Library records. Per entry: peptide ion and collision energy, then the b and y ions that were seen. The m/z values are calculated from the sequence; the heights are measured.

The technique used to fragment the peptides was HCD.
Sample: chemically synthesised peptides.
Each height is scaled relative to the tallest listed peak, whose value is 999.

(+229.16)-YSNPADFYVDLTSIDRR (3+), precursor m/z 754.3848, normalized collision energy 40
(166.114; 490) "y2++"
(175.119; 519) "y1+"
(280.169; 10) "y4++"
(323.685; 40) "y5++"
(331.220; 250) "y2+"
(374.209; 40) "y6++"
(393.234; 180) "b1+"
(430.751; 210) "y7++"
(480.266; 180) "b2+"
(488.265; 30) "y8++"
(537.799; 20) "y9++"
(594.308; 999) "b3+"
(619.330; 30) "y10++"
(646.363; 30) "y5+"
(691.361; 40) "b4+"
(692.865; 130) "y11++"
(747.411; 40) "y6+"
(750.378; 10) "y12++"
(762.398; 110) "b5+"
(834.423; 50) "y14++"
(877.425; 939) "b6+"
(934.961; 20) "y16++"
(975.522; 30) "y8+"
(1024.494; 260) "b7+"
(1044.018; 10) "b16++"
(1074.590; 20) "y9+"
(1187.557; 60) "b8+"
(1237.654; 10) "y10+"
(1401.652; 40) "b10+"

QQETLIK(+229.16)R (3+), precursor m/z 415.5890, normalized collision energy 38
(175.119; 999) "y1+"
(266.692; 180) "y2++"
(323.234; 559) "y3++"
(379.776; 440) "y4++"
(386.167; 90) "b3+"
(430.300; 679) "y5++"
(494.821; 779) "y6++"
(558.851; 100) "y7++"

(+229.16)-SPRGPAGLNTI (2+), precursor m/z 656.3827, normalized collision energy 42
(132.102; 200) "y1+"
(233.150; 440) "y2+"
(317.202; 579) "b1+"
(347.193; 40) "y3+"
(362.719; 50) "b5++"
(398.237; 80) "b6++"
(426.748; 360) "b7++"
(483.290; 320) "b8++"
(540.312; 999) "b9++"
(570.356; 180) "b3+"
(590.835; 270) "b10++"
(627.378; 80) "b4+"
(685.388; 50) "y7+"
(742.409; 80) "y8+"
(795.467; 50) "b6+"
(852.489; 250) "b7+"
(965.573; 140) "b8+"
(995.563; 320) "y10+"
(1079.616; 140) "b9+"

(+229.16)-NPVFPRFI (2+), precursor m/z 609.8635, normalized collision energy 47
(132.102; 30) "y1+"
(279.170; 60) "y2+"
(344.213; 999) "b1+"
(435.271; 20) "y3+"
(441.266; 260) "b2+"
(470.782; 20) "b6++"
(532.324; 150) "y4+"
(540.334; 430) "b3+"
(679.393; 60) "y5+"
(687.403; 160) "b4+"
(778.461; 30) "y6+"
(875.514; 100) "y7+"

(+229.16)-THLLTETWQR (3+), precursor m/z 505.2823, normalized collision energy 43
(175.119; 190) "y1+"
(234.642; 140) "b2++"
(291.184; 50) "b3++"
(303.178; 50) "y2+"
(331.218; 330) "b1+"
(347.726; 10) "b4++"
(468.277; 999) "b2+"
(489.257; 70) "y3+"
(581.361; 140) "b3+"
(590.305; 140) "y4+"
(694.445; 10) "b4+"
(719.347; 70) "y5+"
(820.395; 160) "y6+"
(933.479; 50) "y7+"

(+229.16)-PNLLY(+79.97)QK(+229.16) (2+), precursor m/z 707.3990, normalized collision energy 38
(376.276; 999) "y1+"
(441.266; 889) "b2+"
(504.334; 559) "y2+"
(554.350; 959) "b3+"
(747.364; 649) "y3+"
(860.448; 509) "y4+"
(910.464; 370) "b5+"
(973.532; 300) "y5+"
(1038.522; 230) "b6+"
(1087.575; 150) "y6+"